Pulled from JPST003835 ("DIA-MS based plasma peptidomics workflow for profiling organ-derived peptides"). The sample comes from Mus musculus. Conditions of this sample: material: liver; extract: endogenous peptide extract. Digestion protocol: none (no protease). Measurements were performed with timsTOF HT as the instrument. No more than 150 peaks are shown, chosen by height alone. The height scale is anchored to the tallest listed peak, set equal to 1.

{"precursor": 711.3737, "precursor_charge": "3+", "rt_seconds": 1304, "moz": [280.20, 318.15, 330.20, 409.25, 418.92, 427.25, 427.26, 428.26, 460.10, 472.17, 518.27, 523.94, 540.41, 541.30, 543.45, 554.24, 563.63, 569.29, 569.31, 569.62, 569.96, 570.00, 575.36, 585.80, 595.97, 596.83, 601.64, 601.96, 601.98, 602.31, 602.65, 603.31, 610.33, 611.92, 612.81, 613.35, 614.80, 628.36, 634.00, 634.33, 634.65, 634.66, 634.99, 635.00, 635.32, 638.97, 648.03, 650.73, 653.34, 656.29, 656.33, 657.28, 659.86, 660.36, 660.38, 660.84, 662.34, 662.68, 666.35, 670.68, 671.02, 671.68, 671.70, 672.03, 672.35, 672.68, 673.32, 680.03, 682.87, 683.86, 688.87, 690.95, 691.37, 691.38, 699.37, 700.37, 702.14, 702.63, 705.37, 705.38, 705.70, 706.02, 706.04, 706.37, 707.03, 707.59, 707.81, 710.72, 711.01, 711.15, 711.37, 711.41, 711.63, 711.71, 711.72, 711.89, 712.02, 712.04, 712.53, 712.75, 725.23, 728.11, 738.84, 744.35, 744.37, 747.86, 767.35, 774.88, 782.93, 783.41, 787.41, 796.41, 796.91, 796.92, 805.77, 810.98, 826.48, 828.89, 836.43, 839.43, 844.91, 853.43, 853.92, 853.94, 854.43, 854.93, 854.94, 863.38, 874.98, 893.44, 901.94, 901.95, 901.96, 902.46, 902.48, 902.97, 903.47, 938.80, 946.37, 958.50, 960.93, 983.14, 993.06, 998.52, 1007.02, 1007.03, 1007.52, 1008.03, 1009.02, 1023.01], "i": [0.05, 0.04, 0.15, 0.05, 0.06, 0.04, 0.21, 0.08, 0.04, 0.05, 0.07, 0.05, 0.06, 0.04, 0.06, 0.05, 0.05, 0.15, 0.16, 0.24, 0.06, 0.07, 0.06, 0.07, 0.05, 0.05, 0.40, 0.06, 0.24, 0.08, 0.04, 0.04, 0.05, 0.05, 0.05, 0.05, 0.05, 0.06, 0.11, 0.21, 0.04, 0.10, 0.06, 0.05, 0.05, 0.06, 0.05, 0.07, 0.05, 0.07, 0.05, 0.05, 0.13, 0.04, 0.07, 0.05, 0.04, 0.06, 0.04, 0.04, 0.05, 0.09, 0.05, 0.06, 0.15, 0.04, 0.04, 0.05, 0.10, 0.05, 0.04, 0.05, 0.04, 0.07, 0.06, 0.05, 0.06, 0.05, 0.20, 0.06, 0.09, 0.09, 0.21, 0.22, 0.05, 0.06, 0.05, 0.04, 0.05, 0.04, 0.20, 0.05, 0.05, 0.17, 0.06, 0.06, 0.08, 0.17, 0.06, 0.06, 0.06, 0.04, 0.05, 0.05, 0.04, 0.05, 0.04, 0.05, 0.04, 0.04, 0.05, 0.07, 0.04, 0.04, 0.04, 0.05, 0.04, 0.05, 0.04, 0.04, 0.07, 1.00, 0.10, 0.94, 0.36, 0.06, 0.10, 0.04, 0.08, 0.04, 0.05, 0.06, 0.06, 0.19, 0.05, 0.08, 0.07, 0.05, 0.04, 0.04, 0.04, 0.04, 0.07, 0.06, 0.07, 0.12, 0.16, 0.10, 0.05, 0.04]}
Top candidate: ASKARDDYKALVGSENPPLT
Assignment confidence: highly likely, 90%
Modifications: none
Chemical formula: C92H150N26O32
Monoisotopic mass: 2131.0909 Da
Backbone bonds with an ion: 9 of 19
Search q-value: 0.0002
From protein: Ras GTPase-activating-like protein IQGAP2 (Iqgap2, Q3UQ44)
Position in protein: 763-782
Species: Mus musculus
Neutral mass: 2131.099 Da
Residues whose order the peaks leave open: A1-D7, A10-L11, G13-E15, P18-L19
Ions assigned: 330.20 y3 | 409.25 y4-H2O | 427.26 y4 | 428.26 y4 isotope | 518.27 b9 2+ | 541.30 y5 | 610.33 b11 2+ | 613.35 y12 2+ | 659.86 b12 2+ | 660.36 b12 2+ isotope | 705.37 precursor-H2O 3+ | 705.70 precursor-H2O 3+ isotope | 706.04 precursor-H2O 3+ 2nd isotope | 706.37 precursor-H2O 3+ 3rd isotope | 711.37 precursor 3+ | 711.71 precursor 3+ isotope | 744.35 b7 | 787.41 b15-H2O 2+ | 796.41 b15 2+ | 796.91 b15 2+ isotope | 796.92 b15 2+ isotope | 844.91 b16-NH3 2+ | 853.43 b16 2+ | 853.94 b16 2+ isotope | 854.43 b16 2+ 2nd isotope | 854.93 b16 2+ 3rd isotope | 854.94 b16 2+ 3rd isotope | 893.44 b17-NH3 2+ | 901.96 b17 2+ | 998.52 b19-NH3 2+ | 1007.03 b19 2+